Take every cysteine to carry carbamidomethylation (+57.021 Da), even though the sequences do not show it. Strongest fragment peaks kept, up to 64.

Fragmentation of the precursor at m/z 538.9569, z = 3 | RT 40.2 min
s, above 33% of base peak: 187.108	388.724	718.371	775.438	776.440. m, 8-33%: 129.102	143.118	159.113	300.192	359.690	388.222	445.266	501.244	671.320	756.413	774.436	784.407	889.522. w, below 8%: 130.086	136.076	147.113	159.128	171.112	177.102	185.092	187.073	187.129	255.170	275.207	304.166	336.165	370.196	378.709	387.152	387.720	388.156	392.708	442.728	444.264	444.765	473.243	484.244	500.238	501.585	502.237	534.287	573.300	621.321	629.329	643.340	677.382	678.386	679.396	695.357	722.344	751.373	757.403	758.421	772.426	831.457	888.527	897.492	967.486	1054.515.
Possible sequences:
1. GGRAASGNIIPSSTGAAK [90%]
PTMs: none | Elemental formula: C66H115N23O24 | Theoretical neutral mass: 1613.8485 Da | Precursor error: +0.2 ppm | Residues whose order the peaks leave open: G1-N8, S13-A17
Ion assignments: 718.371 y(8) | 784.407 b(9) | 671.320 b(8) | 359.690 y(8)++ | 129.102 y(1)-H2O | 756.413 a(9) | 147.113 y(1) | 897.492 b(10) | 392.708 b(9)++ | 621.321 y(7) | 336.165 b(8)++ | 534.287 y(6) | 130.086 y(1)-NH3 | 831.457 y(9)

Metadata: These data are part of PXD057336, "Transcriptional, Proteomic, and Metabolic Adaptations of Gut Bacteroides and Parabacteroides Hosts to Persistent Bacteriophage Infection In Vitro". Protease for the digest: trypsin. Note that the data were acquired on Orbitrap Exploris 480 with HCD fragmentation.